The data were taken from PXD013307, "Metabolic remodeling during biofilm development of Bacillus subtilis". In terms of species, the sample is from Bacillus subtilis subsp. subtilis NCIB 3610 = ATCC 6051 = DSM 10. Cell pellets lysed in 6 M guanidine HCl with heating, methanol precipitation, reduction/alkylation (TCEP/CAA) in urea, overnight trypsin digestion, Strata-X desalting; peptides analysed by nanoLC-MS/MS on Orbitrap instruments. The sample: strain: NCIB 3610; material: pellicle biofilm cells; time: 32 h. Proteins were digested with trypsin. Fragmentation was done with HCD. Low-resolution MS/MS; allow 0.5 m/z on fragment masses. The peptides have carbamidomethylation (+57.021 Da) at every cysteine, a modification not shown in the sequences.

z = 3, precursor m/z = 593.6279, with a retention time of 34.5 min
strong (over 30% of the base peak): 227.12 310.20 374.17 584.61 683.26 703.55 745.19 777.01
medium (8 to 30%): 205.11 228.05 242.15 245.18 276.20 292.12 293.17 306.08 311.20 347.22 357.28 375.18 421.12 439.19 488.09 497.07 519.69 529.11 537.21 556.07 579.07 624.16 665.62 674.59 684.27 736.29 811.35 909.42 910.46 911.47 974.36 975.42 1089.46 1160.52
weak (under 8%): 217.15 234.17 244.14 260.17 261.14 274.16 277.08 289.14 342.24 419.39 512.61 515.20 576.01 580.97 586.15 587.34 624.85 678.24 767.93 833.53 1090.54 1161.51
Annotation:
y5	683.26
y13^2+	777.01
y2	310.20
y12^2+	703.55
b3	374.17
b2	227.12
y5 M+1	684.27
y2-18	292.12
y6	811.35
y8	1089.46
y7^2+	488.09
y7	974.36
y3-18	421.12
y10^2+	624.16
b3 M+1	375.18
y14^3+	556.07
y7 M+1	975.42
y11^2+	674.59
y3	439.19
y9	1160.52
y14^2+	833.53
y9^2+	580.97
y4	586.15
y13-18^2+	767.93
y8 M+1	1090.54
y5^2+	342.24
y9 M+1	1161.51
Candidates:
1. LIM[+15.9949]GTSADYKPFEYK (very high)
PTMs: oxidation on M3
Calculated mass: 1777.8597 Da
Share of listed intensity explained: 58%
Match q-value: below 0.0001
Species: Bacillus subtilis
Measured neutral mass: 1777.862 Da
Order taken from the database: Y14-K15